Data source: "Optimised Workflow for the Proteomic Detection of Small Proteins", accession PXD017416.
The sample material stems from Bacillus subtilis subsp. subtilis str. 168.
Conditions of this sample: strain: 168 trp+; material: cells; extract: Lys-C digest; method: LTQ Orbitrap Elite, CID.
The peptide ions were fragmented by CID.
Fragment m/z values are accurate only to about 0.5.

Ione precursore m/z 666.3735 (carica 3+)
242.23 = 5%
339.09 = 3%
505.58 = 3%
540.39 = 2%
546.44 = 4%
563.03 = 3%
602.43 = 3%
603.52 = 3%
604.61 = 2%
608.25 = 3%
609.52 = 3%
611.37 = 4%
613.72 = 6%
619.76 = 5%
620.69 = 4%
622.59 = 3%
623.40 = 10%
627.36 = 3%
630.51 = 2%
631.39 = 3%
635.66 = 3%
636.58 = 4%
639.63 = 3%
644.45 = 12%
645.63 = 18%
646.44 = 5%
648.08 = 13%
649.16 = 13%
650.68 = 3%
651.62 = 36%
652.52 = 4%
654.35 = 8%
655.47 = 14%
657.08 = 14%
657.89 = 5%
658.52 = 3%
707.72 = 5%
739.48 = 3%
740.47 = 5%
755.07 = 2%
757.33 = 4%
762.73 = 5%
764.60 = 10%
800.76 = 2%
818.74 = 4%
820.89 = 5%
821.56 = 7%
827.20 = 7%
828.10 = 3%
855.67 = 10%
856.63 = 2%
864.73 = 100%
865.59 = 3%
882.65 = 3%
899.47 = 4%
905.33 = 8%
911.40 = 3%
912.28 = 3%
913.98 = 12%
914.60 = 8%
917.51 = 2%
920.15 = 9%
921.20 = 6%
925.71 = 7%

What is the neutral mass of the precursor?
Mass (neutral) 1996.099 Da, computed as (m/z − 1.00728) × 3.

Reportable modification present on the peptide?
Yes, this peptide has carbamidomethylation on the N-terminus.

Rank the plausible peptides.
1. [Carbamidomethyl]-IVSINPADKEEVVGRVSK	0.85
2. another sequence or form	0.15

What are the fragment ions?
ion	m/z
a2	242.23
y5	546.44
y11++	623.40
y6	645.63
y6 isotope	646.44
y14++	764.60
y16-H2O++ or y8-H2O	855.67
y16++	864.73
y17++	913.98

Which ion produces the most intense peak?
m/z 864.73 is due to y16++, that is, the last 16 residues (SINPADKEEVVGRVSK), charge 2+.